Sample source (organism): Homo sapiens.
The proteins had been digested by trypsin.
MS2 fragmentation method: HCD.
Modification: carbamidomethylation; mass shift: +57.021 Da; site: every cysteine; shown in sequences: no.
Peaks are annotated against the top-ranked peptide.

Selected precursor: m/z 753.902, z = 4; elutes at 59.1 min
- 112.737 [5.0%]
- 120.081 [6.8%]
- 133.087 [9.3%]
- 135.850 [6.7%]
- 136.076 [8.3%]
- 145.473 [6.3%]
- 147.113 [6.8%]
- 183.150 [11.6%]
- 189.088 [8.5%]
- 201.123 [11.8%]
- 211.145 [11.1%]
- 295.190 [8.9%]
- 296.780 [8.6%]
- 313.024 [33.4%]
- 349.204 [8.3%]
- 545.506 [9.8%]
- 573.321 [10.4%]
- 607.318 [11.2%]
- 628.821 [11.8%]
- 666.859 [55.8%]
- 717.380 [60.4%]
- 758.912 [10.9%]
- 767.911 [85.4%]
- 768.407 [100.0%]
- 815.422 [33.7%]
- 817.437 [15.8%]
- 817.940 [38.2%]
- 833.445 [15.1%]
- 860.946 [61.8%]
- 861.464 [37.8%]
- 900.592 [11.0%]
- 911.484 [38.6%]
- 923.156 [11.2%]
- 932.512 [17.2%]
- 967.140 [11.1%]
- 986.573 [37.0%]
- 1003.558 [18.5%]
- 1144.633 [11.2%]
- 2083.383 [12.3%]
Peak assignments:
ion	m/z
y1	147.113
y3	349.204
y9	986.573
y11	1144.633
y13²⁺	666.859
y14²⁺	717.380
y15²⁺	767.911
y16²⁺	817.437
y17²⁺	860.946
y18²⁺	911.484
b2	211.145
b8	833.445
b9	932.512
b10	1003.558
y15-H2O²⁺	758.912
b8-H2O	815.422
a2	183.150
internal ST	189.088
internal TV	201.123
y15²⁺ 13C	768.407
Ranking: {"LPPPEPTTVASTTSVTTSTSAPVRPTSTTK": "fairly confident"}
Formula: C129H218N34O48
Matched intensity: 71%
Organism: Homo sapiens
Neutral mass: 3011.579 Da
Stretches of unproven order: L1-P2, P3-T8, S11-T12, S18-T19, S20-A21, P22-S27